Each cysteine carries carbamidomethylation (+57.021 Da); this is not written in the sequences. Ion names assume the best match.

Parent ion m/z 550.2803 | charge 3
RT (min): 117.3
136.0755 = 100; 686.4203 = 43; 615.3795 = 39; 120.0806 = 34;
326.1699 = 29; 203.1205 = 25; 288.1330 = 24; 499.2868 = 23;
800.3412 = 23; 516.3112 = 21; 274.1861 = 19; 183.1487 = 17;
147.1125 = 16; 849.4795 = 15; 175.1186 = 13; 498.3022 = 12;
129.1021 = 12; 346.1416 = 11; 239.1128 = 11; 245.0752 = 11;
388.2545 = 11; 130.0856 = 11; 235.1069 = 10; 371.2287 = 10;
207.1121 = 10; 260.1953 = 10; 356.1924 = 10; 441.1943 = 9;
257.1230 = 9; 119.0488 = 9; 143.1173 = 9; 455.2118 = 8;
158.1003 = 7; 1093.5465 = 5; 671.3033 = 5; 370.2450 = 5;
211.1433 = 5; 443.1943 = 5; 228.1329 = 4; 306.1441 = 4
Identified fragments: 147.1125 (y1 +K) | 260.1953 (y2 +L) | 388.2545 (y3 +Q) | 516.3112 (y4 +Q) | 615.3795 (y5 +V) | 686.4203 (y6 +A) | 849.4795 (y7 +Y) | 1093.5465 (y9 +DE) | 346.1416 (b3 +MVD) | 443.1943 (b4 +P) | 671.3033 (b6 +ID) | 800.3412 (b7 +E) | 129.1021 (y1-H2O) | 130.0856 (y1-NH3) | 370.2450 (y3-H2O) | 371.2287 (y3-NH3) | 498.3022 (y4-H2O) | 499.2868 (y4-NH3) | 203.1205 (a2) | 183.1487 (PI-CO internal) | 207.1121 (YA-CO internal) | 211.1433 (PI internal) | 228.1329 (VQ internal) | 235.1069 (YA internal) | 245.0752 (DE internal) | 257.1230 (QQ internal) | 326.1699 (DPI internal) | 356.1924 (VQQ internal) | 441.1943 (DPID internal) | 455.2118 (PIDE internal) | 136.0755 (imm(Y))
Rank 1: MVDPIDEYAVQQLK
Posterior probability: 99%
Close rivals: -
PTMs: none
Calculated mass: 1647.8178 Da
Bonds covered: 11 of 13
Taxon: Plasmodium berghei
Termini: one end was not made by the enzyme

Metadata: Proteins were proteolysed with trypsin. Run on Q Exactive Plus.